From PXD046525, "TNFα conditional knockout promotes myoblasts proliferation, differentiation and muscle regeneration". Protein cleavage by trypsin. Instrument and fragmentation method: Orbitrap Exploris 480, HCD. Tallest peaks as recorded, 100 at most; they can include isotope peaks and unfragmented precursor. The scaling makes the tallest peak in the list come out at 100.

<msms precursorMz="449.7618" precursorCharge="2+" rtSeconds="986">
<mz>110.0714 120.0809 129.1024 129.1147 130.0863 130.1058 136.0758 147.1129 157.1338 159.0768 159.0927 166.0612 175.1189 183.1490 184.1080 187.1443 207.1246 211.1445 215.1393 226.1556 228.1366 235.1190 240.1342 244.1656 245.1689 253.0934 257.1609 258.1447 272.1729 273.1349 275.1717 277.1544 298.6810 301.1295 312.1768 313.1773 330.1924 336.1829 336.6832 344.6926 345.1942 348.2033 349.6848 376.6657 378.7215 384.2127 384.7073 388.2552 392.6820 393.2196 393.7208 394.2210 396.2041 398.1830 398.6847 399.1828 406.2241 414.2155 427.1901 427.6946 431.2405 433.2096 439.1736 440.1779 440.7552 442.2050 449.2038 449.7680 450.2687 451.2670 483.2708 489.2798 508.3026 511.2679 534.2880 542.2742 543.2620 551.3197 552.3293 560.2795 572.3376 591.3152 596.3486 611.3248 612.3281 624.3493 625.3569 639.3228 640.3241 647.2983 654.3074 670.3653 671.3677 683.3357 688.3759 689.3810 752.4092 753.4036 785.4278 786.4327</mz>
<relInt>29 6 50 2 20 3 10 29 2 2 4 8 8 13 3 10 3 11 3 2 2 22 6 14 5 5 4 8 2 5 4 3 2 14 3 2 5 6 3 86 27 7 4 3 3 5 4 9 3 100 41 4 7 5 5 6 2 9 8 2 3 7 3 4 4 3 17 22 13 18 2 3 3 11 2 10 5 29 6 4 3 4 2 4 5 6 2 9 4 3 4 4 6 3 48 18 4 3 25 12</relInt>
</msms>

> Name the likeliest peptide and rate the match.
1. LPHYLQK [0.99]

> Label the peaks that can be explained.
110.0714 → imm(H)
129.1024 → y1-H2O
130.0863 → y1-NH3
130.1058 → y1-H2O isotope
136.0758 → imm(Y)
147.1129 → y1
183.1490 → a2
207.1246 → int PH-CO
211.1445 → b2
235.1190 → int PH
257.1609 → y2-H2O
258.1447 → y2-NH3
273.1349 → int HY-CO
275.1717 → y2
277.1544 → int YL
301.1295 → int HY
330.1924 → b3-H2O
336.1829 → y5-NH3++
336.6832 → y5-NH3++ isotope
344.6926 → y5++
345.1942 → y5++ isotope
348.2033 → b3
384.7073 → y6-NH3++
388.2552 → y3
393.2196 → y6++
393.7208 → y6++ isotope
394.2210 → y6++ 2nd isotope
398.1830 → int PHY
414.2155 → int HYL
440.7552 → precursor-H2O++
483.2708 → a4
511.2679 → b4
534.2880 → y4-NH3
542.2742 → int HYLQ
551.3197 → y4
624.3493 → b5
625.3569 → b5 isotope
639.3228 → int PHYLQ
640.3241 → int PHYLQ isotope
688.3759 → y5
689.3810 → y5 isotope
752.4092 → b6
785.4278 → y6
786.4327 → y6 isotope

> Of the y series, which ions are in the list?
y1, y2, y3, y4, y5 and y6.

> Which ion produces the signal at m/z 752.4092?
m/z 752.4092 is labelled b6, which refers to the first 6 residues (LPHYLQ), charge 1+.